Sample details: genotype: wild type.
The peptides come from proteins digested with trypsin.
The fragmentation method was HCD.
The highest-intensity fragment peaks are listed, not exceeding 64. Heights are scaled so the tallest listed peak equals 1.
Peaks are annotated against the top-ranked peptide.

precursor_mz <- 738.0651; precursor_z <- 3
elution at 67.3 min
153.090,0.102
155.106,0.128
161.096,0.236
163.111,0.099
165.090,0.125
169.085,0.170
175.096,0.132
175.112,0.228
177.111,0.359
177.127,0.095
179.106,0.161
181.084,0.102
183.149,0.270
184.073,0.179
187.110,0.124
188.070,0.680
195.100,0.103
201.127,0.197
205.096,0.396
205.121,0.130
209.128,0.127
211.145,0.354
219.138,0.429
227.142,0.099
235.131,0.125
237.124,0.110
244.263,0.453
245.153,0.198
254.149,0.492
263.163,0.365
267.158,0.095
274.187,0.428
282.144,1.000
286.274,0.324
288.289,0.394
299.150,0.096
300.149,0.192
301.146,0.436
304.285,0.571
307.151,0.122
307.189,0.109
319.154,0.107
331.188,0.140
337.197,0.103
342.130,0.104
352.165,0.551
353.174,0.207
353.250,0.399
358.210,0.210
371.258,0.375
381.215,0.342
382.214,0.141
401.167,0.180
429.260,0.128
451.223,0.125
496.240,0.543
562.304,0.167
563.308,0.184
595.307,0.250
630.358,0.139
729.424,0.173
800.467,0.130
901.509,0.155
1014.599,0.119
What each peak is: 274.187 = y(2) +VR, 630.358 = y(5) +LQD, 729.424 = y(6) +V, 800.467 = y(7) +A, 901.509 = y(8) +T, 1014.599 = y(9) +L
Proposed peptide: [+57.0215]-NTTPDELLSAVLTAVLQDVR
Confidence: 35%
Close rivals: none of these 65%
Neutral mass: 2211.173 Da